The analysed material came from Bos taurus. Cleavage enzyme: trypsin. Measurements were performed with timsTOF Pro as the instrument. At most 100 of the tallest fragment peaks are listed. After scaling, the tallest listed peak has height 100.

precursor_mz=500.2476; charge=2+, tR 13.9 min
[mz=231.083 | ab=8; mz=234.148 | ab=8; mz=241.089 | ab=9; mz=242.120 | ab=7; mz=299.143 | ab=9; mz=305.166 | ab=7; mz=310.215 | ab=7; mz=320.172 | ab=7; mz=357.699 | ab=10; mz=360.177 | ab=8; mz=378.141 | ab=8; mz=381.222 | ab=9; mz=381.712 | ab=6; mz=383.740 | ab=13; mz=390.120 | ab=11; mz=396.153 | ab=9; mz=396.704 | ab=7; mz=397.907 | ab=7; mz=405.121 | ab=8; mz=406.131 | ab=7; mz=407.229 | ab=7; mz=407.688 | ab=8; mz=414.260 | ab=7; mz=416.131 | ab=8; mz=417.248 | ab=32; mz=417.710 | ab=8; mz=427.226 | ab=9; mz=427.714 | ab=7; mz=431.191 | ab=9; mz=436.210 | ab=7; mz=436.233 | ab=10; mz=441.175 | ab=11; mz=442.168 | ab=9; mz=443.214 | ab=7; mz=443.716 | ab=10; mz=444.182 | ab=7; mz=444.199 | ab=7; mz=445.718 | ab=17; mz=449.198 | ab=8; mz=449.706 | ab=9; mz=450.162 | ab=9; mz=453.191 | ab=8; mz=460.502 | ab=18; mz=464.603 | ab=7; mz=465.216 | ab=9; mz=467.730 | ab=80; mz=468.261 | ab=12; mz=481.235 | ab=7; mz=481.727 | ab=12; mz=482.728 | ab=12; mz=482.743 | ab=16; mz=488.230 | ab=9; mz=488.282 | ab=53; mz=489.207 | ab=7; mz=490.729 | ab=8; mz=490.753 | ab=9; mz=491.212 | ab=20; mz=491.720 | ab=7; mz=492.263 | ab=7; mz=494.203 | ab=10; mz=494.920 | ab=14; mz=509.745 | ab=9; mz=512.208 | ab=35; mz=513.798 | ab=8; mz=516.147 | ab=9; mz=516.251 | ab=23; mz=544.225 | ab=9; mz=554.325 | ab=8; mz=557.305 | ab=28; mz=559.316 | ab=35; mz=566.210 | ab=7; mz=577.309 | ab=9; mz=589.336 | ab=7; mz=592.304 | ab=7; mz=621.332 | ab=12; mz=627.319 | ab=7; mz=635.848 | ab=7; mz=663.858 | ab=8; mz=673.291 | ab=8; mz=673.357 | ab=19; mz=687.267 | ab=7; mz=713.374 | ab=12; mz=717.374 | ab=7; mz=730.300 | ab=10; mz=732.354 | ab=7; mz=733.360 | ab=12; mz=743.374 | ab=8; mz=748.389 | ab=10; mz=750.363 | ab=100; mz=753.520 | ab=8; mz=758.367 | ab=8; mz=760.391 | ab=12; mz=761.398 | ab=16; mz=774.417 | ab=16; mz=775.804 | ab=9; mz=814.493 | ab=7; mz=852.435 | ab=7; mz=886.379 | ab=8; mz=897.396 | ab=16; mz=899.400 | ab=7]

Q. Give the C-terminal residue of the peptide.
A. Arginine, written R.

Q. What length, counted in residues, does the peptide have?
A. 9 residues in total.

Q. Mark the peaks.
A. y3 +LER = 417.25, y4 +A = 488.28, y5 +A = 559.32, y6 +N = 673.36, y7 +S = 760.39, b4 = 441.18, b5 +A = 512.21, y7-NH3 = 743.37, y8-NH3++ = 436.21, b5-H2O = 494.20, b6-NH3 = 566.21

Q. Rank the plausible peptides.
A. (-17.03)-QQSNAALER
Probability: 99%

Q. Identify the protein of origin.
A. Chloride intracellular channel protein 5 (CLIC5, P35526), residues 316 to 324.

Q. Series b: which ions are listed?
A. b4 and b5.